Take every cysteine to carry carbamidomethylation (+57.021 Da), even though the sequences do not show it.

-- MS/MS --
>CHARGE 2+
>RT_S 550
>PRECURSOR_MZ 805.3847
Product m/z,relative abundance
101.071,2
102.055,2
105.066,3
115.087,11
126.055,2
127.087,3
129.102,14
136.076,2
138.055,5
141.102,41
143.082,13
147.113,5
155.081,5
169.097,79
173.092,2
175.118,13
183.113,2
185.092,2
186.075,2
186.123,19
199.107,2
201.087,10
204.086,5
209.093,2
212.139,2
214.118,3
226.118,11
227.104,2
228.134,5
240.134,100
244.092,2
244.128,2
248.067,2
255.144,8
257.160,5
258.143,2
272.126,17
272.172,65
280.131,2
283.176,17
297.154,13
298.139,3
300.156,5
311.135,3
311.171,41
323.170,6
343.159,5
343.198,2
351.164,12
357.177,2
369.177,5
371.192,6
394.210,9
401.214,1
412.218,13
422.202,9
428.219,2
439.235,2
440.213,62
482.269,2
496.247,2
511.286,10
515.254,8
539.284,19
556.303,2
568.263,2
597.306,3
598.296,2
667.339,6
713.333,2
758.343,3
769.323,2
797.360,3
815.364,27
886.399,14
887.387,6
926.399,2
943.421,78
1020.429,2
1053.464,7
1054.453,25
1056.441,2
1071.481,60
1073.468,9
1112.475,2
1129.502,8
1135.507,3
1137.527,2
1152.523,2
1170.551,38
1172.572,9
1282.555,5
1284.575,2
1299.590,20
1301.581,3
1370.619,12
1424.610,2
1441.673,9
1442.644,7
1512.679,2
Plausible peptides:
#1 PAAAEVQGAGNENEPR - very strong
PTMs: none
Molecular formula: C65H104N22O26
Precursor mass error: +3.5 ppm
Intensity explained: 80%
Bonds covered: 13 of 15
From protein: Na(+)/H(+) exchange regulatory cofactor NHE-RF1 (NHERF1, O14745)
Protein positions: 123-138
Protein's organism: Homo sapiens
Order not fixed by the main ion series: P1-A2, N11-E12
Fragment annotation: [(101.071, "immonium Q"), (102.055, "immonium E"), (115.087, "int(AA-CO)"), (141.102, "a2"), (143.082, "int(AA)"), (169.097, "b2"), (173.092, "int(AE-CO)"), (175.118, "y1"), (199.107, "int(EP-CO)"), (201.087, "int(AE)"), (209.093, "int(EP-H2O)"), (212.139, "a3"), (214.118, "int(AAA)"), (227.104, "int(EP)"), (228.134, "int(VQ)"), (240.134, "b3"), (244.092, "int(NE)"), (255.144, "y2-NH3"), (272.126, "int(AAE)"), (272.172, "y2"), (283.176, "a4"), (300.156, "int(AEV)"), (311.171, "b4"), (343.159, "int(AAAE)"), (357.177, "int(EVQ)"), (371.192, "int(AAEV)"), (401.214, "y3"), (412.218, "a5"), (422.202, "b5-H2O"), (440.213, "b5"), (511.286, "a6"), (515.254, "y4"), (539.284, "b6"), (667.339, "b7"), (758.343, "y6"), (815.364, "y7"), (886.399, "y8"), (926.399, "y9-NH3"), (943.421, "y9"), (1053.464, "y10-H2O"), (1054.453, "y10-NH3"), (1071.481, "y10"), (1170.551, "y11"), (1282.555, "y12-NH3"), (1299.590, "y12"), (1370.619, "y13"), (1441.673, "y14")]

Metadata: The sample was prepared from Homo sapiens. The sample: run type: fraction series; material: post-mortem brain tissue; clinical group: dementia; fraction: ERLIC fraction 11. Fragmentation was carried out by HCD.